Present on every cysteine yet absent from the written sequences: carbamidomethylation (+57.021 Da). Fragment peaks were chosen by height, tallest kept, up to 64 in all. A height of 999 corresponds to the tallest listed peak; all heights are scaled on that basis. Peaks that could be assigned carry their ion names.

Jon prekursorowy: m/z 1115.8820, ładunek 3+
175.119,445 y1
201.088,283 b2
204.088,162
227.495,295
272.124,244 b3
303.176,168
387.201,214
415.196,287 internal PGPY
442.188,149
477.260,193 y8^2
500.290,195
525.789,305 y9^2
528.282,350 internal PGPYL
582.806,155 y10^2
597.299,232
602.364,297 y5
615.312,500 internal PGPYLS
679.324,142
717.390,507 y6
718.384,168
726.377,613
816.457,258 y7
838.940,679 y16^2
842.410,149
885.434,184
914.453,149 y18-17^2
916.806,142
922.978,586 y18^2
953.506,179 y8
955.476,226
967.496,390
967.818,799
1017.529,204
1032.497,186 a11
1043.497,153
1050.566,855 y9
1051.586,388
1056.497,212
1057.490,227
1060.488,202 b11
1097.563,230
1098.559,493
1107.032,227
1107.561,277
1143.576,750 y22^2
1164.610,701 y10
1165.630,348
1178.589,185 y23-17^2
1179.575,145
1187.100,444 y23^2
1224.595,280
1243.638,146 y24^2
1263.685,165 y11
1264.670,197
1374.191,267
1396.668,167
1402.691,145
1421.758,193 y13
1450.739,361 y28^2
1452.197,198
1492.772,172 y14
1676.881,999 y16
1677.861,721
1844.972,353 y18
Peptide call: AEASSPGPYLSPETNPAPSASAVNPHVDLTNVR
Certainty: very strong, 99%
Modifications: none | Calculated monoisotopic mass: 3344.6273 Da | Mass error: -0.9 ppm | Intensity explained: 55% | Cleavages seen: 18 of 32 | Residues whose order the peaks leave open: A1-E2, P6-Y9, P12-N15, P16-A17, P18-S19, S21-A22, L29-V32

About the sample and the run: Taxon: Bos taurus. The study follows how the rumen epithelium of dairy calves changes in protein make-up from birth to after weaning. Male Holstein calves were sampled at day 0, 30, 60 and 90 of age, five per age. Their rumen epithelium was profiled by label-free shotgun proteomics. Experimental condition: strain: Holstein; material: rumen epithelium. Cleavage enzyme: trypsin. Spectra from Q Exactive HF, fragmentation method HCD.